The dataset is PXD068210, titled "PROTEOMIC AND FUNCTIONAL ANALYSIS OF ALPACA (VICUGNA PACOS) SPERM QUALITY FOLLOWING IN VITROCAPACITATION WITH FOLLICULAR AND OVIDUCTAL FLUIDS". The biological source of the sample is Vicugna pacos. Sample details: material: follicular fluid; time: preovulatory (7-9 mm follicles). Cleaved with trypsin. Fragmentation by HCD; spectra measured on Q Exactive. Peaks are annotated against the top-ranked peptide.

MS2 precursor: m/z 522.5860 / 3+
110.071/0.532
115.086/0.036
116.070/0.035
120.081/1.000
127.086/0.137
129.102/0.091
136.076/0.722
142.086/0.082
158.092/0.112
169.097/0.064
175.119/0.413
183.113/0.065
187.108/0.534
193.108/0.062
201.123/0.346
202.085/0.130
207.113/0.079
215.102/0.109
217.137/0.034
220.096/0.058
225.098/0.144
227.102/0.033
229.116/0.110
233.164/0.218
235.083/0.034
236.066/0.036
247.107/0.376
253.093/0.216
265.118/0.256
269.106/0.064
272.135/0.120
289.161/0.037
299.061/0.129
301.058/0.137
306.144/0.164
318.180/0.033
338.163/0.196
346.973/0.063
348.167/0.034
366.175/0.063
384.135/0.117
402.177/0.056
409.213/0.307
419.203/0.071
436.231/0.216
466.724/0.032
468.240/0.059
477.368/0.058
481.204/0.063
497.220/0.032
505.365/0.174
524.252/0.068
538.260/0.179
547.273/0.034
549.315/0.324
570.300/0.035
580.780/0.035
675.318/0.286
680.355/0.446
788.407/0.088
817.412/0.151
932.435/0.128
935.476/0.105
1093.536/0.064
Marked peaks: {"y1+ +R": 175.119, "y2+ +N": 289.161, "y3+ +F": 436.231, "y4+ +I": 549.315, "y5+ +M": 680.355, "y6+ +H": 817.412, "y6++": 409.213, "y7+ +D": 932.435, "y7++": 466.724, "y9++ +DI": 580.780, "y1-NH3+": 158.092, "y2-NH3+": 272.135, "y3-NH3+": 419.203, "a2+": 265.118, "int(LD-CO)": 201.123, "int(DH-CO)": 225.098, "int(LD)": 229.116, "int(DH)": 253.093, "int(HM)": 269.106, "int(IDH)": 366.175, "int(DHM)": 384.135, "int(DIDH)": 481.204, "int(IDHM)": 497.220, "imm(H)": 110.071, "imm(F)": 120.081, "imm(Y)": 136.076}
Interpretation: EYLDIDHMIFNR (confidence 99%)
PTMs: none | Formula: C70H104N18O21S | Calculated mass: 1564.7344 Da | Explained intensity: 59% | Cleavages seen: 8 of 11 | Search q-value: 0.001 | Neutral mass: 1564.736 Da | Residues the ladder does not order: E1-L3, D4-I5